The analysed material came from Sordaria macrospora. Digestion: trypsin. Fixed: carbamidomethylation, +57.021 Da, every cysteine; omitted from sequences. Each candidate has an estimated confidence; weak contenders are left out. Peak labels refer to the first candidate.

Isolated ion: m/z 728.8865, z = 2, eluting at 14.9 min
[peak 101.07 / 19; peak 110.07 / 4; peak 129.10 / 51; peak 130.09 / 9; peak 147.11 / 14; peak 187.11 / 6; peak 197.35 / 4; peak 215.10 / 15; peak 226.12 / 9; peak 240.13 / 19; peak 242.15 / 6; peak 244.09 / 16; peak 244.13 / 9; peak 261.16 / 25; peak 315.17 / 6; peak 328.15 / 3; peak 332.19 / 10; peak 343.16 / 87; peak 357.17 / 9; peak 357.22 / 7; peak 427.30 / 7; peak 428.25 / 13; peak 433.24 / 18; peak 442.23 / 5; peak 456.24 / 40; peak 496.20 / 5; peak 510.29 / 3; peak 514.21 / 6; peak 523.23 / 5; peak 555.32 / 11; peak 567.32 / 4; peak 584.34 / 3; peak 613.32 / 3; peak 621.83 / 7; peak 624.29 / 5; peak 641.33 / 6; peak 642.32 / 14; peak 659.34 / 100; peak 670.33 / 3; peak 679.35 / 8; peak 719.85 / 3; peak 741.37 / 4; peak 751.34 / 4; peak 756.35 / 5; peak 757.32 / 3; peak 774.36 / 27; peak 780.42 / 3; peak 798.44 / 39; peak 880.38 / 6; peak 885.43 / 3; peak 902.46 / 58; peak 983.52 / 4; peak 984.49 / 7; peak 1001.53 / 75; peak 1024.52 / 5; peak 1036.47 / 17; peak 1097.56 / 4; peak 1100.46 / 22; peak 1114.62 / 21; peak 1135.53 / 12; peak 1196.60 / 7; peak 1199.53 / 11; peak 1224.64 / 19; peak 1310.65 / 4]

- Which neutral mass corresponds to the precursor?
  1455.758 Da [(m/z − 1.00728) × 2].

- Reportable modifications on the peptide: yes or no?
  No, none.

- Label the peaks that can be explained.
  y1 +K	147.11
y2 +N	261.16
y3 +A	332.19
y4 +T	433.24
y6 +PE	659.34
y7 +D	774.36
y8 +K	902.46
y9 +V	1001.53
y10 +I	1114.62
y11²⁺ +Q	621.83
y12²⁺ +D	679.35
b2 +VD	215.10
b3 +Q	343.16
b4 +I	456.24
b5 +V	555.32
b7 +KD	798.44
b9 +PE	1024.52
b11 +TA	1196.60
b12 +N	1310.65
y1-H2O	129.10
y1-NH3	130.09
y2-NH3	244.13
y6-H2O	641.33
y6-NH3	642.32
y7-H2O	756.35
y7-NH3	757.32
y8-NH3	885.43
y9-H2O	983.52
y9-NH3	984.49
y10-NH3	1097.56
y11-H2O	1224.64
y11-NH3²⁺	613.32
b7-H2O	780.42
a2	187.11
a3	315.17
a4	428.25
int. QI	242.15
int. DQ	244.09
int. PET	328.15

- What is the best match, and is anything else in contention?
  #1 VDQIVKDPETANK - secure, 99%
Another precursor seems to contribute: EKVGYEIDNM(+15.99)SR, charge 2, m/z 728.84; its peaks: b3 357.22, y4 523.23, y6 751.34, y7 880.38, y9 1100.46, y10 1199.53